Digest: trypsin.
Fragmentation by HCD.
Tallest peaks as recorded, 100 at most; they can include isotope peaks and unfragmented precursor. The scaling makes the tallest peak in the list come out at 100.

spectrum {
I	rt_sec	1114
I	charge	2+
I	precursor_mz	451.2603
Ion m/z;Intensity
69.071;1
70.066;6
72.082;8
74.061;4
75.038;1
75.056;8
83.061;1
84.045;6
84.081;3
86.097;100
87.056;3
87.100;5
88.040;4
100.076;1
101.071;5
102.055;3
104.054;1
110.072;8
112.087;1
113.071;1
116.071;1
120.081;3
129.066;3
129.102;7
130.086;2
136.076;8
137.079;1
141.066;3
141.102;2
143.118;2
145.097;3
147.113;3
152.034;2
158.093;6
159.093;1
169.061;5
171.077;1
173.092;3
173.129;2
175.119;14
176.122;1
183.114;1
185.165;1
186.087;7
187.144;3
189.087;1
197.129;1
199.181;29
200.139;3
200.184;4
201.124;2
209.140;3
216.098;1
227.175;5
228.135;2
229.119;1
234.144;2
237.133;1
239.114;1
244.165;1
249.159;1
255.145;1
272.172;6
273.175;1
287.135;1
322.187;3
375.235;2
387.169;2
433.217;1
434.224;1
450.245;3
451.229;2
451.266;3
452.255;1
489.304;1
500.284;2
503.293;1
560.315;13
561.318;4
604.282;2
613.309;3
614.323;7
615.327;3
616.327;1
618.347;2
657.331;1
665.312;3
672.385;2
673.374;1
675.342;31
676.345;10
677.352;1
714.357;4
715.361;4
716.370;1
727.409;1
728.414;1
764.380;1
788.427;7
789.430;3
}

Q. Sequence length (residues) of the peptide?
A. Peptide length = 8 residues.

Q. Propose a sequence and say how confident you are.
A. {"LLDGQTVR": "secure"}

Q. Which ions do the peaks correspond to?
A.
mz,ion
72.082,imm. V
74.061,imm. T
84.045,imm. Q-17
86.097,imm. L/I
87.100,imm. L/I iso1
88.040,imm. D
101.071,imm. Q
112.087,imm. R-17
158.093,y1-17
173.129,internal TV-28
175.119,y1
176.122,y1 iso1
183.114,internal TV-18
186.087,internal GQ
199.181,a2
200.184,a2 iso1
201.124,internal TV
227.175,b2
229.119,internal LD
287.135,internal GQT
375.235,y3
503.293,y4
560.315,y5
561.318,y5 iso1
657.331,y6-18
675.342,y6
676.345,y6 iso1
677.352,y6 iso2
788.427,y7
789.430,y7 iso1

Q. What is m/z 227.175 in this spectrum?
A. m/z 227.175 is due to b2, that is, the first 2 residues (LL), charge 1+.

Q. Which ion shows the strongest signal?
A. The peak at m/z 86.097 comes from imm. L/I, that is, the immonium ion of leucine or isoleucine.

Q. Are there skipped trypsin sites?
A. Missed cleavages: none.